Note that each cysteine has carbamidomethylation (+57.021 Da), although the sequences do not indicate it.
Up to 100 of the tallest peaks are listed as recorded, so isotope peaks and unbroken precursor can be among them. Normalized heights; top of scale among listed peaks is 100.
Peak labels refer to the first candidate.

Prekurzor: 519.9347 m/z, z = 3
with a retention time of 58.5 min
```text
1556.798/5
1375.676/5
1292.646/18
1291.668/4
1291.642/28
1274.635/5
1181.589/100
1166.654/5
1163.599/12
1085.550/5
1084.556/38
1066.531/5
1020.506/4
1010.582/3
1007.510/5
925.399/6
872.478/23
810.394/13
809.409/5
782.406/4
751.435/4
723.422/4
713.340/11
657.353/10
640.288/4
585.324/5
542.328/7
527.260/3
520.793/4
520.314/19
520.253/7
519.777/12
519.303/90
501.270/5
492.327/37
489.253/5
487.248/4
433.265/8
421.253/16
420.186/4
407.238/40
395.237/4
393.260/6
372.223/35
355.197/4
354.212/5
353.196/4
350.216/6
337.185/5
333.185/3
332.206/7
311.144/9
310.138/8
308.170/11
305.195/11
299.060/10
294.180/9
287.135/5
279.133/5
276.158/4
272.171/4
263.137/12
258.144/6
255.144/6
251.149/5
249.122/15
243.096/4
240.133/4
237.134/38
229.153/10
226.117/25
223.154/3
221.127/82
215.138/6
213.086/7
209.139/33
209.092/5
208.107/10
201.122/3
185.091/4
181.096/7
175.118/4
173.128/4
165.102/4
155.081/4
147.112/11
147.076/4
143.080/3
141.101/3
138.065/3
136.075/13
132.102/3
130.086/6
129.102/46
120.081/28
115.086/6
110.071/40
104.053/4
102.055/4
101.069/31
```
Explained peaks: 147.112 is y_1 +K | 372.223 is y_3 +PQ | 542.328 is y_5 +GL | 657.353 is y_6 +D | 872.478 is y_8 +SK | 1084.556 is y_10 +PD | 249.122 is b_2 +TF | 129.102 is y_1-H2O | 130.086 is y_1-NH3 | 258.144 is y_2-NH3 | 354.212 is y_3-H2O | 355.197 is y_3-NH3 | 1163.599 is y_11-H2O | 1291.668 is y_12-H2O | 221.127 is a_2 | 310.138 is PPD internal | 640.288 is PPDSKD internal | 120.081 is immonium F
Candidate sequences:
1. TFQPPDSKDGLPQK 0.99
Molecular formula: C69H108N18O23
Monoisotopic mass: 1556.7835 Da
Mass error: -0.8 ppm
Bond coverage: 7 of 13
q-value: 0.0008
Protein: Synaptopodin-2 (Synpo2, Q91YE8)

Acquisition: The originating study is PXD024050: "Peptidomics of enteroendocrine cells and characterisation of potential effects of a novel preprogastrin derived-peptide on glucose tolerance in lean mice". Biological source: Mus musculus. Was there a digestion step? No, the peptides were measured without protease treatment. Spectra were acquired on Q Exactive.